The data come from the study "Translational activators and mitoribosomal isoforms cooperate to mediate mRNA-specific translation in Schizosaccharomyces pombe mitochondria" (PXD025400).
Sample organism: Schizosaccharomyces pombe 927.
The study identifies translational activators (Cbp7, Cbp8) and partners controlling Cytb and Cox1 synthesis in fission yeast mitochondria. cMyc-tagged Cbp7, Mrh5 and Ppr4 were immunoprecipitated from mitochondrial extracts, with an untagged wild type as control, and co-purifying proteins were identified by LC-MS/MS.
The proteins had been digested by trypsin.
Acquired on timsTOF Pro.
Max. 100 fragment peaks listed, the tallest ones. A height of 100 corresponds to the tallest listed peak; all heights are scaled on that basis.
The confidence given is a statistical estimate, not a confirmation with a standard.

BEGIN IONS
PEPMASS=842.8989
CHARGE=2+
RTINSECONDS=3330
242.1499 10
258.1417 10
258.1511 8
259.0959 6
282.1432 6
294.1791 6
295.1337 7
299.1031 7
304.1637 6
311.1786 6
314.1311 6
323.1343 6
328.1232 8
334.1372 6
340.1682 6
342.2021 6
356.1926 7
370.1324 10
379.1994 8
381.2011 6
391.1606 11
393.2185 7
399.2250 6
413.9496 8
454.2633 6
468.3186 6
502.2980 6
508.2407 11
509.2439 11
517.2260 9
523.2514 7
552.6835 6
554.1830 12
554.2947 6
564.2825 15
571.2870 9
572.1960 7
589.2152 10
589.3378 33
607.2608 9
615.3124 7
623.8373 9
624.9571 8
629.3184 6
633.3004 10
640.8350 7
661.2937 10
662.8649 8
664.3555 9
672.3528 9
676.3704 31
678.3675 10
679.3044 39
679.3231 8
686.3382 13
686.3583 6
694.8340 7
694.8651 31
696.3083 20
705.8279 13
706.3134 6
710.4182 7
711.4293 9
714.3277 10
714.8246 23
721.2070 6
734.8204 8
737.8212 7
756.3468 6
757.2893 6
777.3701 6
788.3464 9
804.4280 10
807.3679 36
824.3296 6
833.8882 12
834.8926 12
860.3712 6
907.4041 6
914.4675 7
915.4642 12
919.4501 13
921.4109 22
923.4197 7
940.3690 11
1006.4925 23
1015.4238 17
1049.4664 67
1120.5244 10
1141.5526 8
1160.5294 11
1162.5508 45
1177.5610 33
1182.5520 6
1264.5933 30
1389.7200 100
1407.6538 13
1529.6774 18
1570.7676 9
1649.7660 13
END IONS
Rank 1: GVTYSGNSDQSPLTMK (99%)
Modified residues: none
Formula: C70H113N19O27S
Calculated mass: 1683.7774 Da
Share of listed intensity explained: 26%
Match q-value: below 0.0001
Stretches of unproven order: G1-T3, P12-L13, M15-K16
Fragment annotation: 258.1417: b3, 379.1994: y3, 399.2250: internal SPLT, 508.2407: b5, 589.3378: y5, 661.2937: b7-H2O, 676.3704: y6, 679.3044: b7, 705.8279: y13-NH3 2+, 714.3277: y13 2+, 756.3468: y14-NH3 2+, 804.4280: y7, 833.8882: precursor-H2O 2+, 919.4501: y8, 1006.4925: y9, 1120.5244: y10, 1160.5294: y11-NH3, 1177.5610: y11, 1264.5933: y12, 1407.6538: b14